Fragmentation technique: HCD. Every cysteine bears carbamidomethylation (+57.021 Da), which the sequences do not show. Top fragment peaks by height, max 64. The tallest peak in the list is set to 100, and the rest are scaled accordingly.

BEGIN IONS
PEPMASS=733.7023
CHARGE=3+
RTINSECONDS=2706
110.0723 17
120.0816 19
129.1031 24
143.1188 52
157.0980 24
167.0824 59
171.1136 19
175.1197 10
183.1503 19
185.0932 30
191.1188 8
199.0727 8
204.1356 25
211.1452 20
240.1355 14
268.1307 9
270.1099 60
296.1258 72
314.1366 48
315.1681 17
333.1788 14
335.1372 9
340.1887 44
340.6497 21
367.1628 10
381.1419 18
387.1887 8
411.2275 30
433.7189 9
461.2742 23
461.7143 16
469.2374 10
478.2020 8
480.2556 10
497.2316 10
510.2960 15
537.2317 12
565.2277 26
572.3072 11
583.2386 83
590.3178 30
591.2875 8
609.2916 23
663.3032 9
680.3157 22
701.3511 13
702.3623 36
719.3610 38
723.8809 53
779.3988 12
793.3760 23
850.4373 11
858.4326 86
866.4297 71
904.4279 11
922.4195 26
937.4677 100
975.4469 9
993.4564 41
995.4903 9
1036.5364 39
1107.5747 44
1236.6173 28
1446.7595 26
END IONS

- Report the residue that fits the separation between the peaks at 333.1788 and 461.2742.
  A residue mass of 128.0950, that of lysine (K), matches the observed gap of 128.0954.

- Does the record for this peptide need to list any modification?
  Nope.

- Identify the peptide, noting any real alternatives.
  AVPSEPGDPLEAVAFEEKEGK (prob. 99%)

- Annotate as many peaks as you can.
  m/z 120.0816: imm. F
m/z 129.1031: y1-H2O
m/z 143.1188: a2
m/z 157.0980: int. PS-CO
m/z 167.0824: int. PS-H2O
m/z 171.1136: b2
m/z 183.1503: int. PL-CO
m/z 185.0932: int. PS
m/z 204.1356: y2
m/z 211.1452: int. PL
m/z 270.1099: int. PGD
m/z 296.1258: int. PSE-H2O
m/z 314.1366: int. PSE
m/z 315.1681: y3-H2O
m/z 333.1788: y3
m/z 340.1887: int. PLE
m/z 367.1628: int. PGDP
m/z 387.1887: int. EEK
m/z 411.2275: int. PLEA
m/z 433.7189: y7 2+
m/z 461.2742: y4
m/z 469.2374: y8 2+
m/z 510.2960: int. PLEAV
m/z 572.3072: y5-H2O
m/z 583.2386: int. PSEPGD
m/z 590.3178: y5
m/z 609.2916: int. PGDPLE
m/z 701.3511: y6-H2O
m/z 719.3610: y6
m/z 723.8809: y13 2+
m/z 858.4326: y16 2+
m/z 866.4297: y7
m/z 937.4677: y8
m/z 1036.5364: y9
m/z 1107.5747: y10
m/z 1236.6173: y11
m/z 1446.7595: y13

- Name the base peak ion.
  The ion y8 gives the peak at m/z 937.4677; it corresponds to the last 8 residues (AFEEKEGK), charge 1+.

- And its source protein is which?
  Tyrosine 3-monooxygenase (TH, P07101), residues 90 to 110.

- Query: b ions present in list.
  b2.

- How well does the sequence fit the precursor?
  The m/z calculates to 733.6987, so the error is +4.9 ppm.